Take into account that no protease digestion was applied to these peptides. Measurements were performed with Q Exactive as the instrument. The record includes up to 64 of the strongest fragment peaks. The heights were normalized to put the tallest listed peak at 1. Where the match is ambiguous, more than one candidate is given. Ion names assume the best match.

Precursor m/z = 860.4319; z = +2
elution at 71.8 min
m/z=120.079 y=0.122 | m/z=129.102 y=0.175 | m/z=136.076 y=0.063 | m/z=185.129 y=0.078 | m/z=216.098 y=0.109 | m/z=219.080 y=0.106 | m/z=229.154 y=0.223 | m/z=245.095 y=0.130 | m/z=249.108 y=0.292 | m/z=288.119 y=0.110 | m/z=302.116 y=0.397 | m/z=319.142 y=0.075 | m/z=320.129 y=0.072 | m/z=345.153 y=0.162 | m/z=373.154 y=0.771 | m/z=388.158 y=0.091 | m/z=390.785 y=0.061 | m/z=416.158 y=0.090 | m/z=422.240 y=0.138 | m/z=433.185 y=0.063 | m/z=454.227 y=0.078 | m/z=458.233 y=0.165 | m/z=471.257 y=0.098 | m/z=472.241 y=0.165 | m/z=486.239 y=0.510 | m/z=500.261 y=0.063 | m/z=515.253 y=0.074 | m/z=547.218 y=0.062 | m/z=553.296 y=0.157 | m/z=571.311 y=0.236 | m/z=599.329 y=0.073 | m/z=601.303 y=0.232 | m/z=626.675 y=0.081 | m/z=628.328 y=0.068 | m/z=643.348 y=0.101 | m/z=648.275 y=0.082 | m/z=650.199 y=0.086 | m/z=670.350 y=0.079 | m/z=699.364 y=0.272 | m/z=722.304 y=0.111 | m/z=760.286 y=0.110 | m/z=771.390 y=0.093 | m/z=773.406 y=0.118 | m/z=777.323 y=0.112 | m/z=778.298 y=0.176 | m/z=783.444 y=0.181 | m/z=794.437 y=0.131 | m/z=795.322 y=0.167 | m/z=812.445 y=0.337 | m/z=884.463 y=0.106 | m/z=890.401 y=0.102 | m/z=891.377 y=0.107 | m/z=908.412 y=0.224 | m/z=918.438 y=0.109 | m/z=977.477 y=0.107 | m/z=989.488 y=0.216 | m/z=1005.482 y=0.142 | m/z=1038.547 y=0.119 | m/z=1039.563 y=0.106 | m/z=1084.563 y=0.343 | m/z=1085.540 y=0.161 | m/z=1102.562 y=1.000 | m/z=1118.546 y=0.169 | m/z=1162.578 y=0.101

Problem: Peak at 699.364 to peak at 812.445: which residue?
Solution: The interval measures 113.081 and matches leucine or isoleucine (L/I), residue mass 113.084.

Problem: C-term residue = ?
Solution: Glutamate (E).

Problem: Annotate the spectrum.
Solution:
y2	249.108
y8	795.322
y9	908.412
b2	185.129
b5	472.241
b6	571.311
b7	699.364
b8	812.445
b11	1039.563
y8-H2O	777.323
y8-NH3	778.298
y9-H2O	890.401
y9-NH3	891.377
b5-H2O	454.227
b6-H2O	553.296
b8-H2O	794.437
internal-ATD	288.119
internal-NGF	319.142
internal-NGFN	433.185
imm. F	120.079

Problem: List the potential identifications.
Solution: LATDAVQILGGNGFNTE
ID confidence: 0.99